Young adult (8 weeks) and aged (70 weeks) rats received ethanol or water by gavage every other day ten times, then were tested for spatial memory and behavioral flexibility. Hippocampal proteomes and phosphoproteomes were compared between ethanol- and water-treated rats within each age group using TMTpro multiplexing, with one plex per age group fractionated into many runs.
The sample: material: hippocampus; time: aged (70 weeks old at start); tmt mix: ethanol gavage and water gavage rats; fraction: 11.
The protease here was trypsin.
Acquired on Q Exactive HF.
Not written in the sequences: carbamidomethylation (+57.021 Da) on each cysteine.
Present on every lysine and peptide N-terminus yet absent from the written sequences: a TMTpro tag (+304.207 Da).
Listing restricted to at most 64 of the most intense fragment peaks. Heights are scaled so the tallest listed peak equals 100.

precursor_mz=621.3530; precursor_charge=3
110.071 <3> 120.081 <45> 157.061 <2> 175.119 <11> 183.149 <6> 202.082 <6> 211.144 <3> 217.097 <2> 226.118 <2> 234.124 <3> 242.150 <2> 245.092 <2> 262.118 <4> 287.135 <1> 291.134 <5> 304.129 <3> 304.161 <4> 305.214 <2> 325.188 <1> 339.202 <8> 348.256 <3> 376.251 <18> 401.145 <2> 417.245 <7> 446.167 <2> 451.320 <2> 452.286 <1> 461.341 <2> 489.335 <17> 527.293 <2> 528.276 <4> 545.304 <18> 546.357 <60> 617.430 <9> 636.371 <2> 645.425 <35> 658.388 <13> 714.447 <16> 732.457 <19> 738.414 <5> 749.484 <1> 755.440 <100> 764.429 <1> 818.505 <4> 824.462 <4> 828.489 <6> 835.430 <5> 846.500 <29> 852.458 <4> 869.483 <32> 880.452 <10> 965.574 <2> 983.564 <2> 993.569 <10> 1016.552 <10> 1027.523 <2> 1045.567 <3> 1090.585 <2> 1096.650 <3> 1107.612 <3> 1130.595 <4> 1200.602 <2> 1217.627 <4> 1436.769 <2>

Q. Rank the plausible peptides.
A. AIGVSNFNPLQIER
Match confidence: confident, 99%
Also possible: none found

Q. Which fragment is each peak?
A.
755.44  y6
546.36  b3
120.08  F immonium
645.43  b4
869.48  y7
846.50  b6
732.46  b5
545.30  y4
376.25  b1
489.34  b2
714.45  b5-H2O
658.39  y5
175.12  y1
993.57  b7
1016.55  y8
617.43  a4
339.20  internal PLQ
417.25  y3
828.49  b6-H2O
202.08  internal SN
183.15  internal PL-CO
738.41  y6-NH3
852.46  y7-NH3
262.12  internal NF
1130.60  y9
818.51  a6
528.28  y4-NH3
304.16  y2
1217.63  y10
1107.61  b8
348.26  a1
234.12  internal NF-CO
211.14  internal PL
305.21  tag ion
527.29  y4-H2O
461.34  a2
1090.59  b8-NH3
242.15  internal LQ
1200.60  y10-NH3
965.57  a7
452.29  internal PLQI
287.14  y2-NH3
325.19  internal NPL

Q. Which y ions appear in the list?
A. y1, y2, y3, y4, y5, y6, y7, y8, y9 and y10.

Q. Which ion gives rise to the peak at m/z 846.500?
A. m/z 846.500: b6, the first 6 residues (AIGVSN), charge 1+.

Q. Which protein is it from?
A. Aldo-keto reductase family 1 member B1 (Akr1b1, P07943), residues 156 to 169; it is shared, with other genes numbering 2.